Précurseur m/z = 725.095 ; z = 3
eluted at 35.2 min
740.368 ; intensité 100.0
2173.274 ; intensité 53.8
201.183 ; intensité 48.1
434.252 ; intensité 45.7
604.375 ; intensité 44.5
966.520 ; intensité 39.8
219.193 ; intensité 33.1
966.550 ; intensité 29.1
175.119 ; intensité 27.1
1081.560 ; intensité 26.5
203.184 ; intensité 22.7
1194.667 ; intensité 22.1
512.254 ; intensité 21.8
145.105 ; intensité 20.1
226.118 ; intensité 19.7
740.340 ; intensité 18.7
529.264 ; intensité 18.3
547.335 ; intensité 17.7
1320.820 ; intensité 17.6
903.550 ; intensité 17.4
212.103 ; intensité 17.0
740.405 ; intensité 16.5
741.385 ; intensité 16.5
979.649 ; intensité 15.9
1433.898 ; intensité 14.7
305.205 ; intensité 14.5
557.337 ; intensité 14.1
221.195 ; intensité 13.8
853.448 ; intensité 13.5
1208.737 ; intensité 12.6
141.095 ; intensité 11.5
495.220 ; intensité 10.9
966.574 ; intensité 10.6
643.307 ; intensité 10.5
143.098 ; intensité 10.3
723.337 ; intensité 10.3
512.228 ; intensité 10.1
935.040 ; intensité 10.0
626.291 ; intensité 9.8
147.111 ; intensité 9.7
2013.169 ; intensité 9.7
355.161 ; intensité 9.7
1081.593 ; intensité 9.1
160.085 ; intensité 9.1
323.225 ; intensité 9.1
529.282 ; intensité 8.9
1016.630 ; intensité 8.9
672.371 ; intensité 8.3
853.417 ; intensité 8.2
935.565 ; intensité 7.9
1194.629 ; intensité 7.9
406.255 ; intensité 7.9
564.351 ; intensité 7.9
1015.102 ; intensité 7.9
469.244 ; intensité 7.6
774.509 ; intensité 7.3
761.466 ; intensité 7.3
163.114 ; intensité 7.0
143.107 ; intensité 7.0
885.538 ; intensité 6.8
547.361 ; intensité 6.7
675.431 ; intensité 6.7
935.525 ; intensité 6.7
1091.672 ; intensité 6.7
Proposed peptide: [+304.2054]-ELK[+304.2054]IDIIPNPQER
Estimated confidence: 0.99
Elemental formula: C83[13C]14H165N25[15N]2O28
Calculated monoisotopic mass: 2172.2728 Da
Measured neutral mass: 2172.263 Da
Order not shown by the fragments: P10-Q11
Assigned peaks: y1 at 175.119 | internal PN at 212.103 | internal PQ at 226.118 | internal PQE at 355.161 | a1 at 406.255 | b1 at 434.252 | y4-NH3 at 512.254 | y4 at 529.264 | b2 at 547.335 | b5^2+ at 604.375 | y5-NH3 at 626.291 | y5 at 643.307 | y6-NH3 at 723.337 | y6 at 740.368 | y7 at 853.448 | b11^2+ at 935.565 | y8 at 966.550 | b3 at 979.649 | y9 at 1081.560 | y10 at 1194.629 | b6 at 1320.820 | b7 at 1433.898 | p at 2173.274

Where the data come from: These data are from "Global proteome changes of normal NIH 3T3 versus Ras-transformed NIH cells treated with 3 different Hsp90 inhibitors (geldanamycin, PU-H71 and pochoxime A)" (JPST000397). Biological source: Mus musculus. Protease for the digest: trypsin. For these measurements the instrument was TripleTOF 5600.